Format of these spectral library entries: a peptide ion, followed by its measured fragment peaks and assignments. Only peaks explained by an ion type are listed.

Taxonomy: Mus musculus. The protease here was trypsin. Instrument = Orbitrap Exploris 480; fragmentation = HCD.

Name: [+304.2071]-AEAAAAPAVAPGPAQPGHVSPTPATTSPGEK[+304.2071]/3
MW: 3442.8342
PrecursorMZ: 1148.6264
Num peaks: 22
169.098 11 internal-AP
305.216 13 whole tag
376.253 11 b1
391.212 10 internal-PGHV
451.233 14 internal-PGPAQ
451.322 31 y1
505.297 17 b2
548.338 9 a3
576.335 14 b3
647.372 32 b4
718.411 65 b5
734.440 58 y4
789.447 100 b6
821.473 16 y5
935.005 25 b18(2+)
957.534 11 b8
958.537 11 b8 iso1
1056.609 20 b9
1127.644 31 b10
1191.661 16 y9
1389.765 10 y11
1476.798 15 y12
Est. probability: 99%

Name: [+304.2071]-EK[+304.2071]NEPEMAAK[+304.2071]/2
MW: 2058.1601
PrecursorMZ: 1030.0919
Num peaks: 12
305.215 31 whole tag
434.258 22 b1
451.323 68 y1
522.363 29 y2
593.396 37 y3
724.438 31 y4
950.534 82 y6
951.539 97 y6 iso1
980.610 27 b3
1081.657 59 a4
1109.649 88 b4
1110.650 100 b4 iso1
Est. probability: 99%

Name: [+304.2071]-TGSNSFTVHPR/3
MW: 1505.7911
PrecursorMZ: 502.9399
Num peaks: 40
120.081 100 imm(F)
158.093 6 y1-NH3
175.120 45 y1
184.073 4 internal-SN-H2O
202.083 3 internal-SN
205.120 9 y3(2+)
207.114 10 internal-SF-CO
235.109 5 internal-SF
235.120 15 internal-HP
237.136 4 internal-VH
249.125 3 internal-FT
254.162 4 y2-H2O
255.147 19 y2-NH3
272.173 67 y2
305.215 9 whole tag
320.172 3 internal-TVH-H2O
338.184 14 internal-TVH
392.206 10 y3-NH3
406.264 13 b1
409.233 35 y3
463.286 27 b2
485.252 6 internal-FTVH
508.301 43 y4
522.324 8 a3
532.308 18 b3-H2O
550.319 39 b3
592.322 7 y5-NH3
609.350 82 y5
636.370 17 a4
646.350 4 b4-H2O
664.362 44 b4
723.402 26 a5
733.385 18 b5-H2O
751.394 30 b5
756.419 30 y6
825.441 3 y7-H2O
843.443 12 y7
881.437 4 b6-NH3
898.464 7 b6
981.504 5 b7-H2O
Est. probability: 99%